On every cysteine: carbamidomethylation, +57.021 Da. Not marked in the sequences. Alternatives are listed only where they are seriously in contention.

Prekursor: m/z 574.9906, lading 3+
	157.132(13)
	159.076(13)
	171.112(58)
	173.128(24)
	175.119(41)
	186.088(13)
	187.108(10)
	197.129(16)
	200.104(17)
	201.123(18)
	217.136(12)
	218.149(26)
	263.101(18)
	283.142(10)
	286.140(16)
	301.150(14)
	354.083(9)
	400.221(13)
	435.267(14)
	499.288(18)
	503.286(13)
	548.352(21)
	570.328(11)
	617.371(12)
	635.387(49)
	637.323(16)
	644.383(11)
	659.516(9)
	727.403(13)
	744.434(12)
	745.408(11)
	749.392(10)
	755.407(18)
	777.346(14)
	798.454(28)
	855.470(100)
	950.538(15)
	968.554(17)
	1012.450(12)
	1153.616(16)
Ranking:
1. VAVTGAAGQIGYSLLFR 99%
Modifications: none; Elemental formula: C79H127N21O22; Calculated monoisotopic mass: 1721.9465 Da; Error: +2.0 ppm; Backbone bonds with an ion: 11 of 16; From protein: Malate dehydrogenase (mdh, Q1LKG0); Observed mass: 1721.950 Da
Peak assignments: TG internal = 159.08, b2 = 171.11, VT-CO internal = 173.13, y1 = 175.12, GQ internal = 186.09, GAA internal = 200.10, VT internal = 201.12, TGAA internal = 301.15, y3 = 435.27, b6 = 499.29, y4 = 548.35, b7 = 570.33, y5-H2O = 617.37, y5 = 635.39, y14^2 = 727.40, b9 = 755.41, y6 = 798.45, y7 = 855.47, y8-H2O = 950.54, y8 = 968.55, y10 = 1153.62

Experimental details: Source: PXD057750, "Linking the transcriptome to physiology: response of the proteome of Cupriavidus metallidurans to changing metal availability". Origin (species): Cupriavidus metallidurans CH34. Conditions of this sample: medium: Tris-buffered mineral salt medium with sodium gluconate. Protease for the digest: trypsin. For these measurements the instrument was Orbitrap Exploris 480 and fragmentation was done by HCD.